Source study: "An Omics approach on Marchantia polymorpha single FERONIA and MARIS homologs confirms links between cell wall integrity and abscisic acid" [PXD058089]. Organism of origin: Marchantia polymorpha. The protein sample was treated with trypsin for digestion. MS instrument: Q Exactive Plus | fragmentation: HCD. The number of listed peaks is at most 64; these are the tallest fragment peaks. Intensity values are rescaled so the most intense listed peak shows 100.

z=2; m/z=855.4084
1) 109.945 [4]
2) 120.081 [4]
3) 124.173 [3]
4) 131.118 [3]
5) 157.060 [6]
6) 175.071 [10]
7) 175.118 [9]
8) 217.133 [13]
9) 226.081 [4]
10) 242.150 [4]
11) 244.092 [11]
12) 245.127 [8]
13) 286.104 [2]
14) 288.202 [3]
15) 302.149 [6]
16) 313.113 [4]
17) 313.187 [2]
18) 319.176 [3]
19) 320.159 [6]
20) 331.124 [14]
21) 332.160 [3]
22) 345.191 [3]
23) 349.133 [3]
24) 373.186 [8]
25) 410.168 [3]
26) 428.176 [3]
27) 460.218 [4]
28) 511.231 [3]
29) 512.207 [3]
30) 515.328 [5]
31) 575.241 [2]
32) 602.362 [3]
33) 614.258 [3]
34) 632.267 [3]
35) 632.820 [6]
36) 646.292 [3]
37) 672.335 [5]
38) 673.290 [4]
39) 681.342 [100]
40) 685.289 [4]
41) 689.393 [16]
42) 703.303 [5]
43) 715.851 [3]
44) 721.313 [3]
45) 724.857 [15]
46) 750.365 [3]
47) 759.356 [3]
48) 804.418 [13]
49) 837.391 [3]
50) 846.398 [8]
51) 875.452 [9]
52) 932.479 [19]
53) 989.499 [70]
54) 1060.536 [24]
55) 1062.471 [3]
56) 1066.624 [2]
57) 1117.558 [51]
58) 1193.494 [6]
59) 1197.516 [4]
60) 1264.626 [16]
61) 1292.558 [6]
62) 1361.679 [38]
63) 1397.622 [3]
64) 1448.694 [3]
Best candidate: SSSSPFGAGGADSSGGLIR
Reliability: near certain, 99%
PTMs: none
Explained intensity: 84%
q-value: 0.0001
From protein: Histidine-containing phosphotransfer protein (AXG93_2752s2180, A0A176VV06)
Fragment ions:
120.081 imm(F)
157.060 b2-H2O
175.071 b2
175.118 y1
217.133 internal PF-CO
244.092 b3-H2O
245.127 internal PF
288.202 y2
302.149 internal PFG
331.124 b4-H2O
332.160 internal SPF
349.133 b4
373.186 internal PFGA
428.176 b5-H2O
515.328 y5
575.241 b6-H2O
602.362 y6
632.267 b7-H2O
632.820 y14²⁺
672.335 y15-H2O²⁺
681.342 y15²⁺
689.393 y7
703.303 b8-H2O
715.851 y16-H2O²⁺
721.313 b8
724.857 y16²⁺
804.418 y8
846.398 parent-H2O²⁺
875.452 y9
932.479 y10
989.499 y11
1060.536 y12
1117.558 y13
1264.626 y14
1361.679 y15